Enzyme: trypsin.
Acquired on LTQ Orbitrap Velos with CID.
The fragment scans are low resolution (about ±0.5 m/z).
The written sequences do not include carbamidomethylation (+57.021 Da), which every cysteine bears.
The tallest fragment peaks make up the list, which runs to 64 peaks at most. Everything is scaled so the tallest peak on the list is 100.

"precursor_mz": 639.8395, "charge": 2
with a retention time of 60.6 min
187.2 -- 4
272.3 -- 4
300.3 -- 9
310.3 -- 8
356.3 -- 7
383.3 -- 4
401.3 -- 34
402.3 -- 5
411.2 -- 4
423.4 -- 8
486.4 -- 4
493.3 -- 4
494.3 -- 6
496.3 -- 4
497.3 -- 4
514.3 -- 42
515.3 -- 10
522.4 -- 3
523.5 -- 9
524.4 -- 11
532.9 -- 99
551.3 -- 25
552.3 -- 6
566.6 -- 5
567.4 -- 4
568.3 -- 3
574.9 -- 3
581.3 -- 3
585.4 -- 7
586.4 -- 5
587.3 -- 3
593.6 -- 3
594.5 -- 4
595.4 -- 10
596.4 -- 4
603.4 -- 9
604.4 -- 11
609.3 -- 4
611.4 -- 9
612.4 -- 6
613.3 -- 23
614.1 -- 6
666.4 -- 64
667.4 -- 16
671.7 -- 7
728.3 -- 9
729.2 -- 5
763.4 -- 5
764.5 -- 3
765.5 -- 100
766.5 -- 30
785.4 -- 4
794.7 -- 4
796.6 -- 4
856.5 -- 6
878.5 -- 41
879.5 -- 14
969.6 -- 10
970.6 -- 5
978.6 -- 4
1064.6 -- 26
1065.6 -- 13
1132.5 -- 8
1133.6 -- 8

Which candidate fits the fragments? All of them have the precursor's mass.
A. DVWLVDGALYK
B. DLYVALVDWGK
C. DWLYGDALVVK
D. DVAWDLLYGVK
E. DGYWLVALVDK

DVWLVDGALYK, option A. In terms of matched b and y ions, the counts are 18 for A, 2 for B, 1 for C, 5 for D and 2 for E.

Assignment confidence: 0.99
Assignments: 765.5 is y7+ | 532.9 is y9++ | 666.4 is y6+ | 514.3 is b4+ | 878.5 is y8+ | 401.3 is b3+ | 766.5 is y7+ 13C | 1064.6 is y9+ | 551.3 is y5+ | 613.3 is b5+ | 667.4 is y6+ 13C | 879.5 is y8+ 13C | 1065.6 is y9+ 13C | 515.3 is b4+ 13C | 595.4 is b5-H2O+ | 969.6 is b9+ | 728.3 is b6+ | 1132.5 is b10+ | 310.3 is y2+ | 423.4 is y3+ | 585.4 is a5+ | 856.5 is b8+ | 552.3 is y5+ 13C | 494.3 is y4+ | 970.6 is b9+ 13C | 729.2 is b6+ 13C | 402.3 is b3+ 13C | 596.4 is b5-H2O+ 13C | 486.4 is a4+ | 785.4 is b7+ | 496.3 is b4-H2O+ | 187.2 is a2+